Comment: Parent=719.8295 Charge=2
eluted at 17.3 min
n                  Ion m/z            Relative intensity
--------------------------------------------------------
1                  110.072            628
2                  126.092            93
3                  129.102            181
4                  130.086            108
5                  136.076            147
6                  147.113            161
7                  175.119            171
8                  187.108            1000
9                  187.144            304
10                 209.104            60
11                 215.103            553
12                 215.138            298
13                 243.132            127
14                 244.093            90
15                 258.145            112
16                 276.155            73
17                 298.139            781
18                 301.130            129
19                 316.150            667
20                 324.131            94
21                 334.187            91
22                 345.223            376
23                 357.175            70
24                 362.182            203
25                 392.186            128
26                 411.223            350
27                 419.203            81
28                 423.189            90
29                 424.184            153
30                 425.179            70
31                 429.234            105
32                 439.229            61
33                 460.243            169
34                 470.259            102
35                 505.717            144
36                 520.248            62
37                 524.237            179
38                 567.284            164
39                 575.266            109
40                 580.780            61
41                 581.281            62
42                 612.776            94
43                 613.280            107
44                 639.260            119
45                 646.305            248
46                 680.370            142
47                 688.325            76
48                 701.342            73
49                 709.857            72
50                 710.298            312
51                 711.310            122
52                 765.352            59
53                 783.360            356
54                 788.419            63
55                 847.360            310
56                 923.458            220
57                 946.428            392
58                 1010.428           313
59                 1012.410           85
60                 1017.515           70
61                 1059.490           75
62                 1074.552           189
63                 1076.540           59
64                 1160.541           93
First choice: DVTIYHADTM(ox)EK
Estimated probability: 99%
Elemental formula: C61H95N15O23S | Source protein: Larval serum protein 1 alpha chain (Lsp1alpha, P11995) | Location: 777-788 | Species: Drosophila melanogaster | Observed mass: 1437.644 Da | Order taken from the database: D1-V2
Fragment annotation:
- Imm-H, 110.072
- y(1)-H2O, 129.102
- y(1)-NH3, 130.086
- Imm-Y, 136.076
- y(1), 147.113
- a(2), 187.108
- internal-TI-CO, 187.144
- internal-HA, 209.104
- b(2), 215.103
- internal-TI, 215.138
- y(2)-H2O, 258.145
- y(2), 276.155
- b(3)-H2O, 298.139
- internal-YH, 301.130
- b(3), 316.150
- internal-HAD, 324.131
- y(7)-CH4SO++, 392.186
- b(4)-H2O, 411.223
- y(3), 423.189
- y(7)++, 424.184
- internal-HADT, 425.179
- b(4), 429.234
- y(4)-CH4SO, 460.243
- y(8)++, 505.717
- y(4), 524.237
- y(5)-CH4SO, 575.266
- y(10)-CH4SO++, 580.780
- y(10)-CH4SO++ isotope, 581.281
- y(10)++, 612.776
- y(10)++ isotope, 613.280
- y(5), 639.260
- y(6)-CH4SO, 646.305
- y(6), 710.298
- precursor-NH3++, 711.310
- y(7)-CH4SO, 783.360
- y(7), 847.360
- y(8)-CH4SO, 946.428
- y(8), 1010.428

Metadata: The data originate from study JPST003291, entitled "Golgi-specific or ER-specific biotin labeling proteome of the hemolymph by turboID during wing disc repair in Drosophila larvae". Organism(s): Drosophila melanogaster. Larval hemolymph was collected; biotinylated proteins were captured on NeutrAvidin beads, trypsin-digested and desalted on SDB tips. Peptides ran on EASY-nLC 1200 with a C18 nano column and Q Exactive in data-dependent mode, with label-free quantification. Conditions of this sample: material: larval hemolymph; genotype: fat body Mgat2-V5-TurboID (Golgi-targeted); treatment: wing disc ablation. The protease used was trypsin. The spectra come from Q Exactive, and fragmentation was by HCD.